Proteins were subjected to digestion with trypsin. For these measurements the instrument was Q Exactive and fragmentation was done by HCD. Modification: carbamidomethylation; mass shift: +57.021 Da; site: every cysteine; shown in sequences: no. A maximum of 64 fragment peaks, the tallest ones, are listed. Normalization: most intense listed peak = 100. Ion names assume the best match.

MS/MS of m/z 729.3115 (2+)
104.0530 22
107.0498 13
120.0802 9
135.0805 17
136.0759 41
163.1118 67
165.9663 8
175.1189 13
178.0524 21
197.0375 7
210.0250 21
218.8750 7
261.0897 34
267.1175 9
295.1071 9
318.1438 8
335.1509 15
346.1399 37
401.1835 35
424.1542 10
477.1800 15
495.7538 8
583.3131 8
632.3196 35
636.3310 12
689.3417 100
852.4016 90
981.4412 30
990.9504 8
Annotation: imm(M) = 104.0530, imm(Y) = 136.0759, y1 = 175.1189, ME internal = 261.0897, a3 = 318.1438, y2 = 335.1509, b3 = 346.1399, YME internal = 424.1542, b4 = 477.1800, y5 = 632.3196, y6 = 689.3417, y7 = 852.4016, y8 = 981.4412
Top candidate: (pyro)-QAYMEYGPSICR (firm, 99%)
Mass error: -2.1 ppm; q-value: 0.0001; Measured neutral mass: 1456.608 Da; Residues the ladder does not order: Q1-Y3, P8-I10